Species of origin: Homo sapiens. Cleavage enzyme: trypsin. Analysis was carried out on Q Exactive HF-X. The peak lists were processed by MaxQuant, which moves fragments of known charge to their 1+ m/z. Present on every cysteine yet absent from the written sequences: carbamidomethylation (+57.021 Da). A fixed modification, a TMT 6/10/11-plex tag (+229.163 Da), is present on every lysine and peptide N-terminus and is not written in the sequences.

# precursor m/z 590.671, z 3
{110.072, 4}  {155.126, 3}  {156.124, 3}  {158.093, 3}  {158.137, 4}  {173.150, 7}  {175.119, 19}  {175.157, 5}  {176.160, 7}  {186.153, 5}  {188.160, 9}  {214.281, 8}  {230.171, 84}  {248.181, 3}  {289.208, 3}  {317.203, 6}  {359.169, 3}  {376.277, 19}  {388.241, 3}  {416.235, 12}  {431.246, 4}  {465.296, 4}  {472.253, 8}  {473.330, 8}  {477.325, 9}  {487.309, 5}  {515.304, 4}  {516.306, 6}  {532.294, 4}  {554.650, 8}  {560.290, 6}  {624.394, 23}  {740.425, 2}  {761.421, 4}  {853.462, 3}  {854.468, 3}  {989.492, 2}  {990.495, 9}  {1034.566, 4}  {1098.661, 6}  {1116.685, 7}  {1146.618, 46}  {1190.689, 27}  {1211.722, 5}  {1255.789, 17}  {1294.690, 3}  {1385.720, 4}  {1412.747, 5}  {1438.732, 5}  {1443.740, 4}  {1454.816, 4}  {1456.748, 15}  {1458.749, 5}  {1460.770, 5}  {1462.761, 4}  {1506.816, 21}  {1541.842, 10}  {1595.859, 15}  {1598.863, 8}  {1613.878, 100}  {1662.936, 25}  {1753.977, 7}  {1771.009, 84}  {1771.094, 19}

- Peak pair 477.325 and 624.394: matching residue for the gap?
  The interval measures 147.069 and matches phenylalanine (F), residue mass 147.068.

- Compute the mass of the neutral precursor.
  Computed: 1768.991 Da. Method: (m/z − 1.00728) × 3.

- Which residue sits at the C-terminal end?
  Lysine, symbol K.

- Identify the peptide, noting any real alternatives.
  SNEKNDFTK
Conf.: very strong

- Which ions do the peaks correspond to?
  230.17 → cleaved tag
289.21 → a1
317.20 → b1
376.28 → y1
431.25 → b2
477.33 → y2
532.29 → a3
560.29 → b3
624.39 → y3
853.46 → y5
854.47 → y5 13C
1146.62 → b6